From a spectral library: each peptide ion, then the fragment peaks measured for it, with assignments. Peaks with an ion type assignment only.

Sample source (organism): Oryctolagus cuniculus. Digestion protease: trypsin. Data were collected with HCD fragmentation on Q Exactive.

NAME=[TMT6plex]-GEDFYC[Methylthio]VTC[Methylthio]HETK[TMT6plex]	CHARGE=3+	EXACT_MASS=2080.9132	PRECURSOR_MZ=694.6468
#MZ	intensity	annotation
110.072	100	immonium H
136.076	69	immonium Y
230.170	30	whole tag
372.215	14	y4(2+)
376.277	19	y1
477.322	33	y2
531.260	41	b3
606.366	23	y3
678.333	59	b4
841.393	63	b5
990.389	20	b6
Match probability: 99%

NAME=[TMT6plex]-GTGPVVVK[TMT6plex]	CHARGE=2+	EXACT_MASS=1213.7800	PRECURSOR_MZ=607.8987
#MZ	intensity	annotation
230.170	100	whole tag
259.196	9	a1
287.191	15	b1
360.244	13	a2
376.275	40	y1
388.239	16	b2
445.260	21	b3
475.344	23	y2
574.412	15	y3
613.385	35	a5
641.380	27	b5
712.453	14	a6
740.450	30	b6
770.535	11	y5
827.554	15	y6
839.514	16	b7
Match probability: 99%

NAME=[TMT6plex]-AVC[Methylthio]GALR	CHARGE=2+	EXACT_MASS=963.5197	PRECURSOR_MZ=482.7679
#MZ	intensity	annotation
112.087	19	immonium R-NH3
157.108	5	y1-H2O
157.133	4	int(AL-CO)
158.092	33	y1-NH3
175.119	100	y1
185.128	3	int(AL)
230.170	42	whole tag
271.176	24	y2-NH3
273.212	17	a1
278.063	15	int(C[Methylthio]GA)
288.203	7	y2
301.207	33	b1
306.094	4	int(VC[Methylthio]G)
342.213	4	y3-NH3
359.240	3	y3
372.280	16	a2
377.131	3	int(VC[Methylthio]GA)
391.146	5	int(C[Methylthio]GAL)
399.234	5	y4-NH3
400.275	26	b2
416.261	6	y4
473.763	4	p-H2O(2+)
548.229	3	y5-NH3
549.272	13	b3
565.260	8	y5
578.299	4	a4
606.294	54	b4
649.336	34	a5
664.328	10	y6
677.331	52	b5
Match probability: 99%